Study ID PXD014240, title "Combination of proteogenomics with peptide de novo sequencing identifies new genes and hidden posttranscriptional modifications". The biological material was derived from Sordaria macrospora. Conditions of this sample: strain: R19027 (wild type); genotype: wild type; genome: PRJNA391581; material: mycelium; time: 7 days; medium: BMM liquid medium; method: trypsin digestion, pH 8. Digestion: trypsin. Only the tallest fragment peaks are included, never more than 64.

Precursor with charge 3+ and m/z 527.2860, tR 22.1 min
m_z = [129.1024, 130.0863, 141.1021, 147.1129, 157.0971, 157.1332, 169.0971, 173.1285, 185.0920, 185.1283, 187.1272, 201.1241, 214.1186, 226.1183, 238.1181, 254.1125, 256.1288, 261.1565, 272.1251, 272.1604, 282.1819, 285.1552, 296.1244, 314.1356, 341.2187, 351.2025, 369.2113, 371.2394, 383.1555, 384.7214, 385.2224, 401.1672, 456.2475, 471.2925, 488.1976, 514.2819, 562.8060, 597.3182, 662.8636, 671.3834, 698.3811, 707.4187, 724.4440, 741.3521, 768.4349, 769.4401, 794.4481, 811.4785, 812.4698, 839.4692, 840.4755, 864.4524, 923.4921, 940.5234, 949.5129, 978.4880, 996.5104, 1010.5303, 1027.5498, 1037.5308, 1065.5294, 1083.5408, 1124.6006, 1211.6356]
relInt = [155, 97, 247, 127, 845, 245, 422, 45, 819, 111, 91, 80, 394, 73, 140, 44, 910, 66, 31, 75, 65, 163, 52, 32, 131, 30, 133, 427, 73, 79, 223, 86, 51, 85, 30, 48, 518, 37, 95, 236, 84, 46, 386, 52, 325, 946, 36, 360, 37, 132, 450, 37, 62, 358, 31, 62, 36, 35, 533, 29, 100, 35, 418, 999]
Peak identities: 129.1024 [y1-H2O], 130.0863 [y1-NH3], 141.1021 [int PA-CO], 147.1129 [y1], 157.0971 [a2], 157.1332 [int AI-CO], 169.0971 [int PA], 173.1285 [int IS-CO], 185.0920 [b2], 185.1283 [int AI], 201.1241 [int IS], 238.1181 [b3-H2O], 254.1125 [int SPS-H2O], 256.1288 [b3], 261.1565 [y2], 272.1251 [int SPS], 272.1604 [int AIS], 282.1819 [int PAI], 296.1244 [int PSE-H2O], 314.1356 [int PSE], 341.2187 [a4], 351.2025 [b4-H2O], 369.2113 [b4], 401.1672 [int SPSE], 456.2475 [b5], 471.2925 [y4], 514.2819 [y9++], 562.8060 [y10++], 597.3182 [y11-H2O++], 662.8636 [y12++], 698.3811 [y13++], 707.4187 [y6-NH3], 724.4440 [y6], 794.4481 [y7-NH3], 811.4785 [y7], 923.4921 [y8-NH3], 940.5234 [y8], 1010.5303 [y9-NH3], 1027.5498 [y9], 1124.6006 [y10], 1211.6356 [y11]
Peptide call: SPAISPSESPRPLNK 0.99
Formula: C68H114N20O23
Bonds covered: 11 of 14
Source protein: Mucin-7 protein (SMACR_00497, A0A8S9A2Q8)
Species: Sordaria macrospora
Measured neutral mass: 1578.836 Da
Order taken from the database: S1-P2, P10-R11, P12-L13
Probably co-isolated: NVAPPLSQAR, charge 2, m/z 526.80; its peaks: 214.1186 [b2], 285.1552 [b3], 671.3834 [y6], 768.4349 [y7], 839.4692 [y8]